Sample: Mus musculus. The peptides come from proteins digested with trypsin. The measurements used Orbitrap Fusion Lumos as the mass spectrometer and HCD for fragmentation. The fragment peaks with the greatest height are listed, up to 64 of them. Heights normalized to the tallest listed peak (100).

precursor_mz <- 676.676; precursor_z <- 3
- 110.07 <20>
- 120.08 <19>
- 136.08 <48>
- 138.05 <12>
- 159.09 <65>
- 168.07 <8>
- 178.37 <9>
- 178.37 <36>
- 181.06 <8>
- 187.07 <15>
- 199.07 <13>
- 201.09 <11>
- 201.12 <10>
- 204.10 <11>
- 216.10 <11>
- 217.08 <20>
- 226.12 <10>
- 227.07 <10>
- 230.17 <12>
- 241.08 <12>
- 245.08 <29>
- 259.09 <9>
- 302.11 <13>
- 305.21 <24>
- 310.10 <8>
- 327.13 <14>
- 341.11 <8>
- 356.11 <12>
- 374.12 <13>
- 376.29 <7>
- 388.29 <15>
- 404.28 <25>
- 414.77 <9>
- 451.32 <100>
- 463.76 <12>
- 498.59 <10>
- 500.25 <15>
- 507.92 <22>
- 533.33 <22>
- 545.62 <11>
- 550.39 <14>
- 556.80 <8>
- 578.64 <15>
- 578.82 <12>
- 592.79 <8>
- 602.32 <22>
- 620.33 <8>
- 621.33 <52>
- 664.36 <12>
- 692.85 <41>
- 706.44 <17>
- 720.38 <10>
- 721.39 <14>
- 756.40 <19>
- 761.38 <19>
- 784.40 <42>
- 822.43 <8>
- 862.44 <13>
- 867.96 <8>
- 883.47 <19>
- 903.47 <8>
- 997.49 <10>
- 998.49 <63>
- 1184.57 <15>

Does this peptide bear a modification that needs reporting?
Yes, record a TMTpro tag on the N-terminus.

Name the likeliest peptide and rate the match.
[TMTpro]-VCNYVDWIQNTIAAN [confident, 99%]

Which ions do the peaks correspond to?
159.09 W immonium | 998.49 b_6 | 621.33 b_3 | 136.08 Y immonium | 784.40 b_4 | 404.28 b_1 | 305.21 cleaved tag | 883.47 b_5 | 756.40 a_4 | 1184.57 b_7 | 187.07 y_2-NH3 | 204.10 y_2 | 376.29 a_1

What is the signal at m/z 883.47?
At m/z 883.47: b_5, corresponding to the first 5 residues (VCNYV), charge 1+.